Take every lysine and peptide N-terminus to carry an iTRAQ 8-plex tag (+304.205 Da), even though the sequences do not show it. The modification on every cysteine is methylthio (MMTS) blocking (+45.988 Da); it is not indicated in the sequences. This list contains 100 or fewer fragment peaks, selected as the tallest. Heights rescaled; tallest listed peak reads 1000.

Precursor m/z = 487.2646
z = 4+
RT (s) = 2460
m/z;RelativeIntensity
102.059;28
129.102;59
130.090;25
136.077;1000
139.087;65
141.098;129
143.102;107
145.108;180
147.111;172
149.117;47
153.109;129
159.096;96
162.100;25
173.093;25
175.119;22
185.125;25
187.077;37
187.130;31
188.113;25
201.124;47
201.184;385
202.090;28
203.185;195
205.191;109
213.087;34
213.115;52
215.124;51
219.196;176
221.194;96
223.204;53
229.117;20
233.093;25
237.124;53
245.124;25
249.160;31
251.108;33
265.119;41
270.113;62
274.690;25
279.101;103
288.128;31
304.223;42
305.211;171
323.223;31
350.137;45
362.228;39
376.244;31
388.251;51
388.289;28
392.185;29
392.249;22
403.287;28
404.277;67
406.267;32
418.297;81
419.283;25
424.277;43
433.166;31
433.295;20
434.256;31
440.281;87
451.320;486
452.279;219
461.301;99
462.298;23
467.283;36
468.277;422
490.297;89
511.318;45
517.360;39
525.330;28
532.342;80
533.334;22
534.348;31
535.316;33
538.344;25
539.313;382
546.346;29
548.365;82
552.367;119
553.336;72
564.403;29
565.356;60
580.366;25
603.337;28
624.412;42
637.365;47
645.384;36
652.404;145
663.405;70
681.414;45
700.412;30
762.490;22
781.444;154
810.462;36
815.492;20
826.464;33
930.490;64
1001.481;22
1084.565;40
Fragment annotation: 136.077 (imm(Y)) | 451.320 (y1) | 468.277 (b1) | 539.313 (b2) | 305.211 (tag ion) | 652.404 (b3) | 552.367 (y2) | 440.281 (a1) | 663.405 (y3-H2O) | 930.490 (b5) | 681.414 (y3) | 511.318 (a2) | 350.137 (internal YDA) | 1084.565 (b7-H2O) | 826.464 (y4-H2O) | 392.185 (internal LYD)
ID: YALYDATYETK
ID confidence: very strong, 99%
Other candidates: nothing close
Calculated mass: 1945.0294 Da
Backbone bonds with an ion: 7 of 10
Order taken from the database: Y4-D5, A6-Y8

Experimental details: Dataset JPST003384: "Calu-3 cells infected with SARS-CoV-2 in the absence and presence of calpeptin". Taxonomy: Homo sapiens. Digestion was done with trypsin. Instrument = TripleTOF 5600.